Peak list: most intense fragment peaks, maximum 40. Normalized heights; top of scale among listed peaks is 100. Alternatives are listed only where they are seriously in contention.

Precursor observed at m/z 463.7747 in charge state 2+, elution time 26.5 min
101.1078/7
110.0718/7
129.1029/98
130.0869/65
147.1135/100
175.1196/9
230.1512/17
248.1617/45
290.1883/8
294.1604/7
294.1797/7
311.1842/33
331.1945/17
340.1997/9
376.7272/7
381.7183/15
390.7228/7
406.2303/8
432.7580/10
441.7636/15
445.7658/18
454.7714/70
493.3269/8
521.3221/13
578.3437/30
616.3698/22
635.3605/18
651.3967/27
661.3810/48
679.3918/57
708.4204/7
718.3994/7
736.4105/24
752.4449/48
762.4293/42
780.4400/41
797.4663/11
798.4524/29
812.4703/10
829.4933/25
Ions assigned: 147.11 -> y(1), 248.16 -> y(2), 406.23 -> y(4), 616.37 -> y(6), 829.49 -> y(8), 311.18 -> b(3), 521.32 -> b(5), 578.34 -> b(6), 679.39 -> b(7), 340.20 -> b(7)²⁺, 780.44 -> b(8), 390.72 -> b(8)²⁺, 129.10 -> y(1)-H2O, 130.09 -> y(1)-NH3, 230.15 -> y(2)-H2O, 812.47 -> y(8)-NH3, 294.16 -> b(3)-NH3, 661.38 -> b(7)-H2O, 762.43 -> b(8)-H2O, 381.72 -> b(8)-H2O²⁺, 493.33 -> a(5), 651.40 -> a(7), 752.44 -> a(8), 454.77 -> precursor-H2O²⁺, 101.11 -> K immonium
Sequence: PGRPLGTTK
P(correct): 0.99
Calculated mass: 925.5345 Da
Mass error: +0.4 ppm
Bonds covered: 6 of 8
Source protein: UPF0461 protein C5orf24 (C5orf24, Q7Z6I8)
Location: 122-130
Neutral mass: 925.535 Da

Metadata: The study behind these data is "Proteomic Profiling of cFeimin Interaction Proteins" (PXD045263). The sample material stems from Homo sapiens. Experimental condition: strain: HSkMC; material: skeletal muscle cells; genotype: overexpression of Flag-tagged cFeimin; treatment: adenoviral infection; bait Flag-cFeimin; time: 48 h differentiation; extract: anti-Flag (DYKDDDK) agarose pull-down; fraction: gel region 50-75 kDa. Digestion of the proteins employed trypsin. MS instrument: Orbitrap Fusion | fragmentation: HCD.